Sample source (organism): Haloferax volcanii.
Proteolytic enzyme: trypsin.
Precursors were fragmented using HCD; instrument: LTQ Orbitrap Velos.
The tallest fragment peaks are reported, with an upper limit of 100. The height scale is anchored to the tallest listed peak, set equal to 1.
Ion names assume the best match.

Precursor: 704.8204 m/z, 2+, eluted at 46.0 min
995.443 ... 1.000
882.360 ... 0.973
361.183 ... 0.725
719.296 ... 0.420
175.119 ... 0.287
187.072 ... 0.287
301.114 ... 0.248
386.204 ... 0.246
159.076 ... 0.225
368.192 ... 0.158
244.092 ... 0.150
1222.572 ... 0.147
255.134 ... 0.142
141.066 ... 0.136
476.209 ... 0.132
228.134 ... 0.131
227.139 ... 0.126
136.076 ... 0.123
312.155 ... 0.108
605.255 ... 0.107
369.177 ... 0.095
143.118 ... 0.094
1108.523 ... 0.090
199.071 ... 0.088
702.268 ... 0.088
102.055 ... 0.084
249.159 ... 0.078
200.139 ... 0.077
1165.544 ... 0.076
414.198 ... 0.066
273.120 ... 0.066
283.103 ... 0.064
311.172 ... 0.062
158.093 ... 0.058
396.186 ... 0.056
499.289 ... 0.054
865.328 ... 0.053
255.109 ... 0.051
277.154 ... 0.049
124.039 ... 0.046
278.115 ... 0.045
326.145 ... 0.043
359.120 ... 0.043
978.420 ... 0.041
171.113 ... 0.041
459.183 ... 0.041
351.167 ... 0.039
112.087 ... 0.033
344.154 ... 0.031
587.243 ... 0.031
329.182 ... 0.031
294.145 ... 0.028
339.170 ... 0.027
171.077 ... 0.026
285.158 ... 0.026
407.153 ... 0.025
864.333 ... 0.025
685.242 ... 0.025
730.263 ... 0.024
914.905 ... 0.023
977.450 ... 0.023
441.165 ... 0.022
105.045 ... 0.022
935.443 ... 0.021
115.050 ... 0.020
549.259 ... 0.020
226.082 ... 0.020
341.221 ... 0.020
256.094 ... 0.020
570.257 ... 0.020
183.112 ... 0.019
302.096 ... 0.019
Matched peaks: {"175.119": "y1", "361.183": "y3", "476.209": "y4", "605.255": "y5", "719.296": "y6", "882.360": "y7", "995.443": "y8", "1108.523": "y9", "1165.544": "y10", "1222.572": "y11", "187.072": "b2", "244.092": "b3", "301.114": "b4", "414.198": "b5", "158.093": "y1-NH3", "344.154": "y3-NH3", "459.183": "y4-NH3", "587.243": "y5-H2O", "702.268": "y6-NH3", "865.328": "y7-NH3", "978.420": "y8-NH3", "226.082": "b3-H2O", "283.103": "b4-H2O", "396.186": "b5-H2O", "159.076": "a2", "273.120": "a4", "386.204": "a5", "115.050": "int GG", "143.118": "int GI-CO", "171.113": "int GI", "228.134": "int GGI", "249.159": "int LY-CO", "277.154": "int LY", "278.115": "int YN", "302.096": "int EN[Deamidated]G", "341.221": "int GGIL", "359.120": "int NEN[Deamidated]", "407.153": "int YNE", "102.055": "imm(E)", "112.087": "imm(R-NH3)", "136.076": "imm(Y)"}
Top hit: GEGGILYNEN[Deamidated]GER
How sure: near certain, 99%
Next best: n/a
Modifications: deamidation on N10
Formula: C58H89N17O24
Precursor error: -0.3 ppm
Matched intensity: 80%
Bond coverage: 10 of 12
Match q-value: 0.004
Order not fixed by the main ion series: G1-E2, G11-E12